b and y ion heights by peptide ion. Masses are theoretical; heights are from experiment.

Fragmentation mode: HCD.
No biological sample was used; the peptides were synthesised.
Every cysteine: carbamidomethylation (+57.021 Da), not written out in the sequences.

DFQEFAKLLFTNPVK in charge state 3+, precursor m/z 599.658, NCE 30
147.1128 20 y1
246.1812 4 y2
263.1026 29 b2
343.2340 32 y3
353.2001 5 y6++
391.1612 12 b3
409.7422 3 y7++
433.7058 5 b7++
457.2769 14 y4
520.2038 8 b4
530.3317 13 y9++
558.3246 35 y5
565.8502 12 y10++
639.3845 26 y11++
667.2722 7 b5
703.9058 45 y12++
705.3930 100 y6
738.3093 17 b6
767.9351 54 y13++
818.4771 47 y7
866.4043 4 b7
931.5612 30 y8
979.4883 26 b8
1059.6561 7 y9
1092.5724 4 b9
1130.6932 6 y10

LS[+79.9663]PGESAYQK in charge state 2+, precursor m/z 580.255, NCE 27
147.1128 15 y1
275.1714 7 y2
281.0897 54 b2
438.2347 13 y3
440.2140 79 y8++
509.2718 10 y4
523.7131 2 y9++
564.2065 1 b5
596.3038 36 y5
725.3464 12 y6
782.3679 51 y7
879.4207 100 y8
1046.4191 4 y9

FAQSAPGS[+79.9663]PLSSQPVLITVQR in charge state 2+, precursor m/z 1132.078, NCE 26
175.1190 4 y1
303.1775 9 y2
347.1714 6 b3
402.2459 4 y3
503.2936 30 y4
505.2405 13 b5
616.3777 13 y5
719.4248 3 y13++
729.4617 9 y6
879.9611 100 y16++
915.4797 10 y17++
925.5829 31 y8
958.9957 9 y18++
1036.4500 4 b10
1053.6415 6 y9
1140.6736 12 y10
1227.7056 12 y11
1437.8424 16 y13
1758.9149 8 y16

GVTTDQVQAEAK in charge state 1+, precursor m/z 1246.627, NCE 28
218.1499 4 y2
258.1448 3 b3
347.1925 4 y3
359.1925 3 b4
418.2296 22 y4
474.2195 10 b5
546.2882 100 y5
602.2780 28 b6
645.3566 43 y6
701.3464 51 b7
773.4152 55 y7
829.4050 21 b8
888.4421 17 y8
900.4421 38 b9
989.4898 19 y9
1029.4847 42 b10
1090.5375 28 y10
1100.5219 26 b11

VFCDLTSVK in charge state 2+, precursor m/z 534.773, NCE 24
147.1128 4 y1
247.1441 29 b2
333.2133 4 y3
407.1747 6 b3
411.7049 12 y7++
434.2609 5 y4
485.2391 34 y8++
522.2017 1 b4
547.3450 5 y5
662.3719 19 y6
822.4026 100 y7
969.4710 22 y8

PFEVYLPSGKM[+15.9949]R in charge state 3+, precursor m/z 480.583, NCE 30
175.1190 4 y1
245.1284 20 b2
297.6550 1 y5++
346.1814 66 y6++
374.1711 41 b3
402.7234 9 y7++
473.2395 42 b4
484.2551 8 y8++
507.2708 11 y4
533.7893 9 y9++
594.3028 23 y5
598.3106 11 y10++
636.3028 34 b5
671.8448 11 y11++
691.3556 100 y6
749.3868 7 b6
804.4396 9 y7
967.5030 10 y8
1066.5714 3 y9

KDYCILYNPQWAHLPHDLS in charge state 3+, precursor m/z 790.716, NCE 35
106.0499 3 y1
110.0706 71 imm. H
219.1339 8 y2
244.1292 22 b2
340.6573 2 b5++
397.1993 3 b6++
407.1925 17 b3
409.7114 5 y7++
445.2299 5 y8++
471.2198 34 y4
535.7524 2 b8++
538.2696 2 y9++
567.2231 25 b4
568.2725 100 y5
584.2788 9 b9++
602.2989 4 y10++
650.8253 10 y11++
680.3073 59 b5
681.3566 20 y6
741.3477 3 b11++
793.3913 58 b6
818.4155 16 y7
845.3958 8 b13++
889.4526 13 y8
901.9378 2 b14++
956.4546 32 b7
982.4778 3 y16++
1070.4976 28 b8
1075.5320 15 y9
1167.5503 2 b9
1295.6089 6 b10
1300.6433 7 y11

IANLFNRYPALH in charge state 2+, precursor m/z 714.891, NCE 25
156.0768 100 y1
185.1284 4 b2
269.1608 21 y2
299.1714 16 b3
340.1979 3 y3
412.2554 6 b4
437.2507 24 y4
496.7693 2 b8++
545.2957 2 b9++
559.3239 2 b5
565.8089 4 y9++
580.8142 10 b10++
600.3140 6 y5
622.8304 24 y10++
637.3562 4 b11++
658.3489 17 y11++
756.4152 4 y6
829.4679 7 b7
870.4581 13 y7
992.5312 23 b8
1017.5265 20 y8
1089.5840 3 b9
1130.6106 4 y9
1160.6211 21 b10
1244.6534 5 y10
1273.7052 72 b11
1315.6906 1 y11

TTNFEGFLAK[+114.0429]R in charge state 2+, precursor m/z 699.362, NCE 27
175.1190 5 y1
203.1026 15 b2
317.1456 16 b3
417.2568 15 y2
464.2140 19 b4
488.2939 37 y3
541.2931 3 y8++
593.2566 11 b5
598.3146 18 y9++
601.3780 36 y4
648.8384 7 y10++
650.2780 4 b6
748.4464 24 y5
805.4679 100 y6
934.5105 79 y7
1081.5789 37 y8
1195.6218 26 y9

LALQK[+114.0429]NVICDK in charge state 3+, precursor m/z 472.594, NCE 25
147.1128 4 y1
185.1284 32 b2
262.1397 10 y2
268.1309 3 y4++
298.2125 6 b3
317.6651 2 y5++
334.7081 3 b5++
391.7296 4 b6++
422.1704 41 y3
426.2711 8 b4
441.2638 5 b7++
495.7555 14 y7++
535.2545 100 y4
559.7848 15 y8++
616.3268 69 y9++
634.3229 22 y5
635.3347 7 b10++
651.8453 42 y10++
668.4090 6 b5
748.3658 18 y6
782.4519 8 b6
881.5203 6 b7
990.5037 11 y7
1118.5623 1 y8

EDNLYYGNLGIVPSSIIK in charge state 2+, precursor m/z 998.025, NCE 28
147.1128 3 y1
245.0768 3 b2
260.1969 5 y2
359.1198 26 b3
373.2809 2 y3
460.3130 3 y4
472.2038 23 b4
547.3450 2 y5
635.2672 16 b5
644.3978 100 y6
743.4662 38 y7
762.4271 1 y14++
798.3304 7 b6
855.3519 2 b7
856.5502 7 y8
913.5717 49 y9
969.3948 3 b8
1026.6558 13 y10
1082.4789 8 b9
1139.5004 2 b10
1140.6987 8 y11
1197.7201 43 y12
1252.5845 3 b11
1351.6528 3 b12
1360.7834 38 y13
1523.8468 13 y14

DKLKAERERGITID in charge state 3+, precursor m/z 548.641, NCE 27
134.0448 12 y1
244.1292 11 b2
247.1288 4 y2
357.2133 7 b3
480.2671 4 y8++
580.3069 16 y10++
644.3544 48 y11++
648.8727 2 b11++
699.3966 20 b12++
700.8964 100 y12++
755.9387 14 b13++

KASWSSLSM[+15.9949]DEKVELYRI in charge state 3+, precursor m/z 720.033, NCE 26
132.1019 10 y1
200.1394 36 b2
287.1714 15 b3
288.2030 13 y2
396.7343 5 y6++
451.2664 23 y3
460.7818 21 y7++
473.2507 15 b4
525.3031 44 y8++
560.2827 8 b5
564.3504 33 y4
582.8166 5 y9++
693.3930 100 y5
699.8503 13 y11++
733.3532 26 b13++
756.3923 8 y12++
760.3988 18 b7
792.4614 85 y6
799.9084 21 y13++
843.4244 46 y14++
920.5564 18 y7
936.4641 21 y15++
979.9800 56 y16++
1015.4986 38 y17++
1109.4932 23 b10
1238.5358 10 b11